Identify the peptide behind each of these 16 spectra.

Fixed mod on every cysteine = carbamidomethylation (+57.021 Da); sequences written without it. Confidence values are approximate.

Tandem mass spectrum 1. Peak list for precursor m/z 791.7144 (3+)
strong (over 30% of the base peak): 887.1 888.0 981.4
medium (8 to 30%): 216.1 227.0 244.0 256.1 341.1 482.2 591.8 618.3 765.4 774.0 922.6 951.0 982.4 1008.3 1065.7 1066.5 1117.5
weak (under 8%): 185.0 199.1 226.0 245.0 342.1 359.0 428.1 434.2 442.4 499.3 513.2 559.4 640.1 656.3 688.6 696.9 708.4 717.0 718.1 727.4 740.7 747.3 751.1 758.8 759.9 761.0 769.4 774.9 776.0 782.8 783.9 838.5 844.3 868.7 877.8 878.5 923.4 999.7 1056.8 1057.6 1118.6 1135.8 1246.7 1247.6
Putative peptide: NEDNGAPENSVEK(+8)PHEK(+8)PEAR(+10) 99%
Bond coverage: 16 of 20 | Taxon: Homo sapiens
Peak identities: 185.0 y1; 216.1 a2; 226.0 b2-H2O; 227.0 b2-NH3; 244.0 b2; 256.1 y2; 341.1 b3-H2O; 359.0 b3; 482.2 y4; 513.2 b5-NH3; 591.8 y15+++; 618.3 y5; 696.9 b13++; 717.0 y12++; 747.3 y6; 765.4 y13-NH3++ or y13-H2O++; 774.0 y13++; 838.5 y14++; 887.1 y15++; 922.6 y16++; 923.4 b9-H2O; 951.0 y17++; 981.4 y8; 982.4 y8 isotope; 1008.3 y18++; 1065.7 y19++; 1117.5 y9; 1118.6 y9 isotope; 1246.7 y10; 1247.6 y10 isotope

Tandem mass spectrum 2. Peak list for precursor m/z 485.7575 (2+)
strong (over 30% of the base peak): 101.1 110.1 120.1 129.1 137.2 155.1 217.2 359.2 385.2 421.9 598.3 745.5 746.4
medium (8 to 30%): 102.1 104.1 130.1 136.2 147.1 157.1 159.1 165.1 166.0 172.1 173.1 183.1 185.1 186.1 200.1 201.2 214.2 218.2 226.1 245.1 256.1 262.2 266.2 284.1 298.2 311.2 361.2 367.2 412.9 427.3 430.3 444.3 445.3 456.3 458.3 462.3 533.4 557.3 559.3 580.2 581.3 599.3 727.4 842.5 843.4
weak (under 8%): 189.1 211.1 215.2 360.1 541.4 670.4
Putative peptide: GAPFNVTEK(+8) 99%
Bond coverage: 6 of 8 | Taxon: Homo sapiens
Peak identities: 101.1 a2; 120.1 F immonium; 129.1 b2; 137.2 y1-H2O; 155.1 y1; 226.1 b3; 266.2 y2-H2O; 284.1 y2; 367.2 y3-H2O; 385.2 y3; 421.9 y7++; 581.3 y5-NH3; 598.3 y5; 599.3 y5 isotope; 670.4 b7-NH3; 727.4 y6-H2O; 745.5 y6; 746.4 y6 isotope; 842.5 y7; 843.4 y7 isotope

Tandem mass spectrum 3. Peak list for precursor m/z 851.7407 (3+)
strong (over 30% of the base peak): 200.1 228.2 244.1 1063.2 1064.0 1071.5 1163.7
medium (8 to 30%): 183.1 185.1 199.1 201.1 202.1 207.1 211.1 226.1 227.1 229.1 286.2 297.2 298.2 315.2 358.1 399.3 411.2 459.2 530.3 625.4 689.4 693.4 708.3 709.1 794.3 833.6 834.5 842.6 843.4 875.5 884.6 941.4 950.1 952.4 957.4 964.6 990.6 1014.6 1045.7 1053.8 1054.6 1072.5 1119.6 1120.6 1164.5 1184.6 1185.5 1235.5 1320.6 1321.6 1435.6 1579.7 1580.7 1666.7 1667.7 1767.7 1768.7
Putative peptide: NLSNPEMTSGSDK(+8)INYTYMLTR(+10) 99%
Bond coverage: 19 of 21 | Taxon: Homo sapiens
Peak identities: 185.1 y1; 200.1 a2; 211.1 b2-NH3; 228.2 b2; 286.2 y2; 297.2 b3-H2O; 315.2 b3; 399.3 y3; 411.2 b4-H2O; 530.3 y4; 693.4 y5; 794.3 y6; 875.5 y15-H2O++; 884.6 y15++; 950.1 y16++; 957.4 y7; 1014.6 y17++; 1063.2 y18++; 1071.5 y8; 1072.5 y8 isotope; 1163.7 y20++; 1184.6 y9; 1185.5 y9 isotope; 1320.6 y10; 1321.6 y10 isotope; 1435.6 y11; 1579.7 y13; 1580.7 y13 isotope; 1666.7 y14; 1667.7 y14 isotope; 1767.7 y15; 1768.7 y15 isotope

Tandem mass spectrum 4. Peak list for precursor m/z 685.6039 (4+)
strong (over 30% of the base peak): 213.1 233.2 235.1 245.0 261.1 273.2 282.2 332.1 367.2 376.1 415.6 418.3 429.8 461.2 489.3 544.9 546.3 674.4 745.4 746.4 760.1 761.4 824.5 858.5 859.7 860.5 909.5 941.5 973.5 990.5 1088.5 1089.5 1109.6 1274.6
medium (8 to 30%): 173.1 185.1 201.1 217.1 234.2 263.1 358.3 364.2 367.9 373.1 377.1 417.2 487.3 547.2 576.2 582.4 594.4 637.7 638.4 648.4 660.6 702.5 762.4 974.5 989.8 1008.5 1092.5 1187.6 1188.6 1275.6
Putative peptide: K(+8)K(+8)PDYLPYAEDESVDDLAQQK(+8)PR(+10) 99%
Bond coverage: 16 of 22 | Taxon: Homo sapiens
Peak identities: 185.1 y1; 273.2 b2; 282.2 y2; 418.3 y3; 429.8 b7++ or y7++; 487.3 y8++; 489.3 b12+++; 544.9 y9++; 546.3 y4; 547.2 y4 isotope; 594.4 y10++; 637.7 y11++; 648.4 b5; 660.6 y17+++ or b11-NH3++; 674.4 y5; 702.5 y12++; 745.4 y6; 746.4 y6 isotope; 760.1 y13++; 761.4 b6; 762.4 b6 isotope; 824.5 y14++; 858.5 y7 or b7; 941.5 y16++ or b16++; 973.5 y8; 974.5 y8 isotope; 989.8 y17++ or b17-NH3++; 1088.5 y9; 1089.5 y9 isotope; 1092.5 b9; 1187.6 y10; 1188.6 y10 isotope; 1274.6 y11; 1275.6 y11 isotope

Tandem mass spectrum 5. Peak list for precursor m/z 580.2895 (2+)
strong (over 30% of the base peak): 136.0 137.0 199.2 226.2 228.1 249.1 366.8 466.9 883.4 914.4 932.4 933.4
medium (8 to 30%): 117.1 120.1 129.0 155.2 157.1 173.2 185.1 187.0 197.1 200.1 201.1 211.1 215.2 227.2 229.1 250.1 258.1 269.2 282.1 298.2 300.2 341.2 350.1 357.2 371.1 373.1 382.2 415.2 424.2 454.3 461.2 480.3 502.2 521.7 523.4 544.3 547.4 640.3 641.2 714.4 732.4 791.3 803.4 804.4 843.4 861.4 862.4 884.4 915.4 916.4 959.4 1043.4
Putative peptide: VQEYGELDAK(+8) 99%
Bond coverage: 7 of 9 | Taxon: Homo sapiens
Peak identities: 136.0 Y immonium; 155.2 y1; 211.1 b2-NH3; 226.2 y2; 228.1 b2; 341.2 y3; 357.2 b3; 454.3 y4; 466.9 y8++; 502.2 b4-H2O; 640.3 y6; 641.2 y6 isotope; 803.4 y7; 804.4 y7 isotope; 932.4 y8; 933.4 y8 isotope

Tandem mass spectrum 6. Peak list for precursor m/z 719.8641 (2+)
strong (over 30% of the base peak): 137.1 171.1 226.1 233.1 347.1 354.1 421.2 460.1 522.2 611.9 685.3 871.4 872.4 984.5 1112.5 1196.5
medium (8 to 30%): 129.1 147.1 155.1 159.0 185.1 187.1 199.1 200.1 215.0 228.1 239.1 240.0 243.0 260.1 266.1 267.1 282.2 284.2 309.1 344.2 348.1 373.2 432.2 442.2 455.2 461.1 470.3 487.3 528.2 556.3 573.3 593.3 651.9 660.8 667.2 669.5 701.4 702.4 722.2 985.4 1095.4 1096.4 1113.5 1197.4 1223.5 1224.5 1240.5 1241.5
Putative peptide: TPQQLWYTHEK(+8) 99%
Bond coverage: 10 of 10 | Taxon: Homo sapiens
Peak identities: 137.1 y1-H2O; 155.1 y1; 159.0 W immonium; 171.1 a2; 199.1 b2; 266.1 y2-H2O; 284.2 y2; 309.1 b3-H2O; 421.2 y3; 455.2 b4; 522.2 y4; 669.5 y10++; 685.3 y5; 871.4 y6; 872.4 y6 isotope; 984.5 y7; 985.4 y7 isotope; 1112.5 y8; 1113.5 y8 isotope; 1240.5 y9; 1241.5 y9 isotope

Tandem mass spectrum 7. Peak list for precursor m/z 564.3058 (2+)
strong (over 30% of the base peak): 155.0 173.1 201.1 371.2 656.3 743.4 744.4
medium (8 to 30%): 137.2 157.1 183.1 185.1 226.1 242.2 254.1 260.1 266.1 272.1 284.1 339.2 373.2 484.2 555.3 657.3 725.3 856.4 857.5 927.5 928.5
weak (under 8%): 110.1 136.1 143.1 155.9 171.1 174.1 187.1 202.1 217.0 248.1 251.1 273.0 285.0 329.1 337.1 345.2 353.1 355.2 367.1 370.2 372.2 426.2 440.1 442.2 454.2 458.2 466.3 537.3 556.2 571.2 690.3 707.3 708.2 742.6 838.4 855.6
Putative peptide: EAALSTALSEK(+8) 99%
Bond coverage: 8 of 10 | Taxon: Homo sapiens
Peak identities: 137.2 y1-H2O; 155.0 y1; 173.1 a2; 183.1 b2-H2O; 201.1 b2; 254.1 b3-H2O; 266.1 y2-H2O; 272.1 b3; 284.1 y2; 353.1 y3-H2O; 367.1 b4-H2O; 371.2 y3; 454.2 b5-H2O; 466.3 y4-H2O; 484.2 y4; 537.3 y5-H2O; 656.3 y6; 657.3 y6 isotope; 725.3 y7-H2O; 743.4 y7; 744.4 y7 isotope; 838.4 y8-H2O; 856.4 y8; 857.5 y8 isotope; 927.5 y9; 928.5 y9 isotope

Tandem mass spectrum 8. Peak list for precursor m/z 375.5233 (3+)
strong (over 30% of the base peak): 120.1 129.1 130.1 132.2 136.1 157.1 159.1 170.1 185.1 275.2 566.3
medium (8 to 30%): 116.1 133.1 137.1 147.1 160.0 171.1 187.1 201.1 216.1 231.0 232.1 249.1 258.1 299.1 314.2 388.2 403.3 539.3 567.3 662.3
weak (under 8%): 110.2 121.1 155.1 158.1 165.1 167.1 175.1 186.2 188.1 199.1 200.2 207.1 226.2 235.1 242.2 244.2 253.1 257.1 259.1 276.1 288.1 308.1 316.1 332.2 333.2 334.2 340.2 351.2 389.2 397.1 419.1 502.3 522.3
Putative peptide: WEFCNLKK 99%
Bond coverage: 6 of 7
Peak identities: 120.1 F immonium; 129.1 y1-H2O; 147.1 y1; 159.1 W immonium; 258.1 y2-NH3; 275.2 y2; 288.1 a2; 316.1 b2; 388.2 y3; 502.3 y4; 662.3 y5

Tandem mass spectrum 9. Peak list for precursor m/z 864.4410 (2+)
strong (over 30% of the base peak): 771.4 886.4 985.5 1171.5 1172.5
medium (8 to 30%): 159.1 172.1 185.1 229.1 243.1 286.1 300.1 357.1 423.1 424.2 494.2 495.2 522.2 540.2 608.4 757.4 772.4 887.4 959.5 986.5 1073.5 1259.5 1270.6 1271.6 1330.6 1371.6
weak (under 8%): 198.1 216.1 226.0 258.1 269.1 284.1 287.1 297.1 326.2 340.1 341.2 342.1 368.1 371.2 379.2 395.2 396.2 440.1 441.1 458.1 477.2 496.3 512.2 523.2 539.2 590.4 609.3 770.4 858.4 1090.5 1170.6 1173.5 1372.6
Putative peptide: GNANTVWVDYPNIVR(+10) 99%
Bond coverage: 11 of 14 | Taxon: Homo sapiens
Peak identities: 159.1 W immonium; 172.1 b2; 185.1 y1; 226.0 b3-NH3; 243.1 b3; 284.1 y2; 340.1 b4-NH3; 357.1 b4; 379.2 y3-H2O; 440.1 b5-H2O; 441.1 b5-NH3; 458.1 b5; 494.2 y4-NH3; 539.2 b6-H2O; 540.2 b6-NH3; 590.4 y5-H2O; 608.4 y5; 609.3 y5 isotope; 771.4 y6; 772.4 y6 isotope; 886.4 y7; 887.4 y7 isotope; 985.5 y8; 986.5 y8 isotope; 1171.5 y9; 1172.5 y9 isotope; 1270.6 y10; 1271.6 y10 isotope; 1371.6 y11; 1372.6 y11 isotope

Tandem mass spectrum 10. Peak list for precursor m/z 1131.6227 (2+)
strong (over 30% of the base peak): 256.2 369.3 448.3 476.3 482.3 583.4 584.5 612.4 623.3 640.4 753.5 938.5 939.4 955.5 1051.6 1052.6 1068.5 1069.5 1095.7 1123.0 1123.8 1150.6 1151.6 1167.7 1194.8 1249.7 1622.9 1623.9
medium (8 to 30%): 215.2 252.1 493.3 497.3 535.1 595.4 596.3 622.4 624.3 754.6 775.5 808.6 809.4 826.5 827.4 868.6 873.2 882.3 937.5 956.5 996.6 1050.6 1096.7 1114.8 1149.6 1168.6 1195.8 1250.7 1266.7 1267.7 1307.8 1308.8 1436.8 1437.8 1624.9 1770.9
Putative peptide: QLNHFWEIVVQDGITLITK(+8) 99%
Bond coverage: 13 of 18 | Taxon: Homo sapiens
Peak identities: 256.2 y2; 369.3 y3; 476.3 b4-NH3; 482.3 y4; 493.3 b4; 583.4 y5; 612.4 a5; 622.4 b5-H2O; 623.3 b5-NH3; 624.3 b5-NH3 isotope; 640.4 b5; 753.5 y7; 754.6 y7 isotope; 808.6 b6-H2O; 809.4 b6-NH3; 826.5 b6; 868.6 y8; 937.5 b7-H2O; 938.5 b7-NH3; 939.4 b7-NH3 isotope; 955.5 b7; 956.5 b7 isotope; 996.6 y9; 1050.6 b8-H2O; 1051.6 b8-NH3; 1052.6 b8-NH3 isotope; 1068.5 b8; 1069.5 b8 isotope; 1095.7 y10; 1096.7 y10 isotope; 1123.0 precursor-H2O++; 1149.6 b9-H2O; 1150.6 b9-NH3; 1151.6 b9-NH3 isotope; 1167.7 b9; 1168.6 b9 isotope; 1194.8 y11; 1195.8 y11 isotope; 1249.7 b10-NH3; 1250.7 b10-NH3 isotope; 1266.7 b10; 1267.7 b10 isotope; 1307.8 y12; 1308.8 y12 isotope; 1436.8 y13; 1437.8 y13 isotope; 1622.9 y14; 1623.9 y14 isotope

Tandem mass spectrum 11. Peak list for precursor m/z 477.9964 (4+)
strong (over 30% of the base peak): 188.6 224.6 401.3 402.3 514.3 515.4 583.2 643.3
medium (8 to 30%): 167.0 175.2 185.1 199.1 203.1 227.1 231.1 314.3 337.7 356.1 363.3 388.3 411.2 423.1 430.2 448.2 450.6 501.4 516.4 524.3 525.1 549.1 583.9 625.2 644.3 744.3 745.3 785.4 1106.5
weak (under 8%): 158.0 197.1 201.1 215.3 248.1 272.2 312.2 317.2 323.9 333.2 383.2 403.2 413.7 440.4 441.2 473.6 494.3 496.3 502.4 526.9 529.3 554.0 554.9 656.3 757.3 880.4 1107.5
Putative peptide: R(+10)R(+10)DPEEPEK(+8)TELSER(+10) 99%
Bond coverage: 12 of 14 | Taxon: Homo sapiens
Peak identities: 185.1 y1; 201.1 y3++; 224.6 b3++; 314.3 y2; 333.2 b2; 337.7 b5++; 383.2 y3-H2O; 401.3 y3; 402.3 b6++; 423.1 b10+++; 430.2 b3-H2O; 448.2 b3; 450.6 b7++; 473.6 precursor-H2O++++; 514.3 y4; 554.0 y9++; 583.2 b9++; 643.3 y5; 644.3 y5 isotope; 656.3 b5-H2O; 744.3 y6; 745.3 y6 isotope; 785.4 b6-H2O; 880.4 y7; 1106.5 y9; 1107.5 y9 isotope

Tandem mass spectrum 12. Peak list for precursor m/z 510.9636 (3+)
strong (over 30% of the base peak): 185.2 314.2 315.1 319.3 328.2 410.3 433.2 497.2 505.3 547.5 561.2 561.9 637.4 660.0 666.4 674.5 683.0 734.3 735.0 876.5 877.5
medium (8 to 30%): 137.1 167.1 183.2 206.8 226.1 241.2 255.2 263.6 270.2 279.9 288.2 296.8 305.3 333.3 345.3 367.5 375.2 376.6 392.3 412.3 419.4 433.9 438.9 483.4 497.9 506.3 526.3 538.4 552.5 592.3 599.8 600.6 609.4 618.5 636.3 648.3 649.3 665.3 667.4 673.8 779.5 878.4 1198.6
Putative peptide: R(+10)R(+10)PPQPIQQPQR(+10) 99%
Bond coverage: 8 of 11 | Taxon: Homo sapiens
Peak identities: 167.1 b2++ or y1-H2O; 185.2 y1; 305.3 a2; 328.2 b5++; 333.3 b2; 392.3 y3-H2O; 410.3 y3; 412.3 b3-H2O; 433.2 b7++; 438.9 y7++; 497.2 b8++; 505.3 precursor-H2O+++; 538.4 y4; 552.5 b9-H2O++; 561.2 b9++; 599.8 y10++; 637.4 b5-H2O; 649.3 y5-NH3; 666.4 y5; 667.4 y5 isotope; 683.0 y11++; 779.5 y6; 876.5 y7; 877.5 y7 isotope; 1198.6 y10

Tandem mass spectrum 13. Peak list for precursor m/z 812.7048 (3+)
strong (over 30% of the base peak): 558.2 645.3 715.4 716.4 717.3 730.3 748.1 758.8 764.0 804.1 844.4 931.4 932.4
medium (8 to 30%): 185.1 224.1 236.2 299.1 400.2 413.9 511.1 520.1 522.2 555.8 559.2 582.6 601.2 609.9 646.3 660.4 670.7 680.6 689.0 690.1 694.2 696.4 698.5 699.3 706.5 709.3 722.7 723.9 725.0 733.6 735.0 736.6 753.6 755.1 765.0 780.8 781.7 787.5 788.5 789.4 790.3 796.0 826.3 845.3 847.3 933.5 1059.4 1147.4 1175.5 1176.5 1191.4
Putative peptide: VK(+8)HLDGEEDGSSDQSQASGTTGGR(+10) 99%
Bond coverage: 13 of 23 | Taxon: Homo sapiens
Peak identities: 185.1 y1; 236.2 b2; 299.1 y3; 400.2 y4; 558.2 y6; 559.2 y6 isotope; 601.2 b5; 645.3 y7; 646.3 y7 isotope; 716.4 y8; 717.3 y8 isotope; 753.6 b14++; 787.5 b7; 826.3 y9-H2O; 844.4 y9; 845.3 y9 isotope; 931.4 y10; 932.4 y10 isotope; 1059.4 y11; 1175.5 b11

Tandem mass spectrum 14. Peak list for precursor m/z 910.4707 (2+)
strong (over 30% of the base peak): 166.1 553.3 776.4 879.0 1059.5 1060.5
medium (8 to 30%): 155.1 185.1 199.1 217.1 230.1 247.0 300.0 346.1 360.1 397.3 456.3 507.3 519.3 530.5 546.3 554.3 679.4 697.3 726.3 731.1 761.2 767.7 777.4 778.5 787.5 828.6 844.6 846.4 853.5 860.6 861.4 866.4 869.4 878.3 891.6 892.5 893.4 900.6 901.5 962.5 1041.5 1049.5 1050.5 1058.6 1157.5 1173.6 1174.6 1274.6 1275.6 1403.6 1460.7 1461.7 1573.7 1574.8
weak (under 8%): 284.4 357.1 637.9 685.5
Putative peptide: VM(ox)LGETNPADSK(+8)PGTIR(+10) 99%
Bond coverage: 10 of 16
Peak identities: 185.1 y1; 247.0 b2; 360.1 b3; 456.3 y4; 530.5 y10++; 546.3 b5; 553.3 y5; 554.3 y5 isotope; 637.9 y12++; 761.2 b7; 776.4 y7; 777.4 y7 isotope; 787.5 y15++; 901.5 precursor-H2O++; 962.5 y9; 1041.5 y10-H2O; 1059.5 y10; 1060.5 y10 isotope; 1173.6 y11; 1174.6 y11 isotope; 1274.6 y12; 1275.6 y12 isotope; 1403.6 y13 or b14-H2O; 1460.7 y14; 1461.7 y14 isotope; 1573.7 y15; 1574.8 y15 isotope

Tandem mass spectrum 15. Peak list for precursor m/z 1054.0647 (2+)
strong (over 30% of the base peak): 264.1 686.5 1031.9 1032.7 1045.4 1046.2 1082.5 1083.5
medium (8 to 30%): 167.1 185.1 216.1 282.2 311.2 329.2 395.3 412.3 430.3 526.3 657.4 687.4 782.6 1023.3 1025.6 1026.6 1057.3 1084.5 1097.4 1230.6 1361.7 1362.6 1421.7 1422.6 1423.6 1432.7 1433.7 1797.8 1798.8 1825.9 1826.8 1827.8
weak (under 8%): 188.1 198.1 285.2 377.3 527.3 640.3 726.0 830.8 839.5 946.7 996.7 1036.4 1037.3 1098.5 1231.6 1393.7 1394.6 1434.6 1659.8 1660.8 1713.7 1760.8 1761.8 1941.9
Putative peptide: NTLTNIAMR(+10)PGLEGYALPR(+10) 99%
Bond coverage: 10 of 18 | Taxon: Homo sapiens
Peak identities: 167.1 y1-H2O; 185.1 y1; 188.1 a2; 198.1 b2-H2O; 216.1 b2; 264.1 y2-H2O; 282.2 y2; 311.2 b3-H2O; 329.2 b3; 377.3 y3-H2O; 395.3 y3; 412.3 b4-H2O; 430.3 b4; 526.3 b5-H2O; 640.3 b6-NH3; 657.4 b6; 686.5 y6; 687.4 y6 isotope; 726.0 y13++; 782.6 y14++; 839.5 y15++; 946.7 y17++; 1025.6 b9; 1026.6 b9 isotope; 1045.4 precursor-H2O++; 1082.5 y10; 1083.5 y10 isotope; 1230.6 y11-H2O; 1361.7 y12-H2O; 1362.6 y12-H2O isotope; 1393.7 a13; 1421.7 b13; 1422.6 b13 isotope; 1659.8 y15-H2O; 1660.8 y15-NH3; 1760.8 y16-H2O; 1761.8 y16-H2O isotope; 1825.9 b17; 1826.8 b17 isotope

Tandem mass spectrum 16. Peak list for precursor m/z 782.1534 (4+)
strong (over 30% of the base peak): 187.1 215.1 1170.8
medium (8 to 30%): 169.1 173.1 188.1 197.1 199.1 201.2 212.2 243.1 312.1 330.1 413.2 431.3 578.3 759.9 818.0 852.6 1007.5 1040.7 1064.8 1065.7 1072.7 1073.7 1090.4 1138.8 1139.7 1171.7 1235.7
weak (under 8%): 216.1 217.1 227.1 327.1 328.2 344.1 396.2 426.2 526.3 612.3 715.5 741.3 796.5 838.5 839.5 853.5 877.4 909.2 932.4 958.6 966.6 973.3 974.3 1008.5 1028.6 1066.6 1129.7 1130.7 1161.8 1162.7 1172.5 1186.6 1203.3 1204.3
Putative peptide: TIESILEPVAQQISHLVIM(ox)HEEGEVDGK(+8) 99%
Bond coverage: 14 of 27 | Taxon: Homo sapiens
Peak identities: 187.1 a2; 197.1 b2-H2O; 212.2 y2; 215.1 b2; 327.1 y3; 344.1 b3; 413.2 b4-H2O; 426.2 y4; 431.3 b4; 526.3 b5-H2O; 612.3 y6; 741.3 y7; 852.6 y15++; 909.2 y16++; 973.3 y17++; 1007.5 y9; 1008.5 y9 isotope; 1072.7 y19++; 1170.8 y21++

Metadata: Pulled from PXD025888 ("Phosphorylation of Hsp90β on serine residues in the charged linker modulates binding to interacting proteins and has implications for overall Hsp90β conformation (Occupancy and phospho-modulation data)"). Sample species: Homo sapiens. Tandem mass spectra were obtained on Orbitrap Fusion. Fragments were measured at unit resolution, so match them within 0.5 m/z.